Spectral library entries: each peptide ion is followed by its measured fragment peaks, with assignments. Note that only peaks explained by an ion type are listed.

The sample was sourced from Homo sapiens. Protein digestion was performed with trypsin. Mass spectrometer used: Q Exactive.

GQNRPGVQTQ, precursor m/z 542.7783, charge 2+
147.076=47.1 [y1]
155.080=2.8 [internal PG]
169.060=4.1 [b2-NH3]
186.086=7.4 [b2]
230.113=6.5 [y2-H2O]
248.122=47.0 [y2]
358.171=6.7 [y3-H2O]
456.230=44.2 [b4]
461.230=4.3 [b9-NH3(2+)]
535.266=7.7 [b5-H2O]
681.375=25.7 [a7]
709.375=52.9 [b7]
809.433=24.4 [a8]
820.394=5.3 [b8-NH3]
837.426=100.0 [b8]
899.466=22.9 [y8]
910.483=15.3 [a9]
920.461=4.9 [b9-H2O]
938.487=9.9 [b9]
Reliability: secure, 99%